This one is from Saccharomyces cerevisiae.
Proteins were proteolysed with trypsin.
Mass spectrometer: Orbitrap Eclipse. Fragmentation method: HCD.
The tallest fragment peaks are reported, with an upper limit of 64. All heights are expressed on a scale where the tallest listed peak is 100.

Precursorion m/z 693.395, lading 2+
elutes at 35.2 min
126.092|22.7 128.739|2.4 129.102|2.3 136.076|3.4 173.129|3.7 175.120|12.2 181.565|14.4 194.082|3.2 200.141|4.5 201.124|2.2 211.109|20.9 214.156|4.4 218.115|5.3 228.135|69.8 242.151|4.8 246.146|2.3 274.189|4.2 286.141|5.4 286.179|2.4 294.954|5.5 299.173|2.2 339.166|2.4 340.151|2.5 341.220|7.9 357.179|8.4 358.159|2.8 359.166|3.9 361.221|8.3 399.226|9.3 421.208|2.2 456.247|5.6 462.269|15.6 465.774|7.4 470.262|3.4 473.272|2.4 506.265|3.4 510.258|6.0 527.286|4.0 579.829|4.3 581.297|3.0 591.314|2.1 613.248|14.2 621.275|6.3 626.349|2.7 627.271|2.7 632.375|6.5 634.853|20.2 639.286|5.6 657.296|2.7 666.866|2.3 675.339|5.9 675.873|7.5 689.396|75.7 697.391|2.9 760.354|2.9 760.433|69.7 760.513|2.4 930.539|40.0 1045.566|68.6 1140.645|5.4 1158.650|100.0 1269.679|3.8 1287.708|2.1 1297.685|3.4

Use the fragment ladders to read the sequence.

Charge 2+ and m/z 693.395 put the neutral mass of the precursor at 1384.775 Da.

y-ion series, C-terminus onward, starting at 19.018 (water plus a proton):
y1 175.120: +156.102 = R
y2 274.189: +99.069 = V
y3 361.221: +87.032 = S
y4 462.269: +101.048 = T
y? 632.375: +170.106 = tentatively A + V, or G + L/I, order unknown
y? 689.396: +57.021 = G
y? 760.433: +71.037 = A
y? 930.539: +170.106 = tentatively A + V, or G + L/I, order unknown
y? 1045.566: +115.027 = D
y? 1158.650: +113.084 = L/I
MH+ - last y ion: 227.13 = tentatively A + R, or L/I + N, or Q + V, order unknown

From a start of one proton (1.007), the b ions read from the N-terminal end:
b2 228.135: +227.128 = tentatively A + R, or L/I + N, or Q + V, order unknown
b3 341.220: +113.085 = L/I
b4 456.247: +115.027 = D
b? 626.349: +170.102 = tentatively A + V, or G + L/I, order unknown
b? 697.391: +71.042 = A

Sequence with mass gaps: [gap 227.128]LD[gap 170.102]AG[gap 170.106]TSVR. L is written for L/I.

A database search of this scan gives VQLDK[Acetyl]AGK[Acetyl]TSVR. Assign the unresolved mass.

227.128 = VQ (calculated 227.127)
170.102 = K[Acetyl] (calculated 170.106)
170.106 = K[Acetyl] (calculated 170.106)
Total: 1384.767 Da calculated, 1384.775 Da from the precursor.

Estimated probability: 0.90
Annotation:
126.09 → Imm-K(ac)-NH3
175.12 → y1
200.14 → a2
211.11 → b2-NH3
214.16 → int. QL-CO
228.14 → b2
242.15 → int. QL
274.19 → y2
286.14 → int. DK[Acetyl]
299.17 → int. K[Acetyl]AG
341.22 → b3
357.18 → int. QLD
361.22 → y3
399.23 → int. LDK[Acetyl]
456.25 → b4
462.27 → y4
465.77 → y8(2+)
470.26 → int. LDK[Acetyl]A
527.29 → int. QLDK[Acetyl]
579.83 → y10(2+)
626.35 → b5
632.38 → y5
634.85 → y11-H2O(2+)
689.40 → y6
697.39 → b6
760.43 → y7
930.54 → y8
1045.57 → y9
1140.65 → y10-H2O
1158.65 → y10
1269.68 → y11-NH3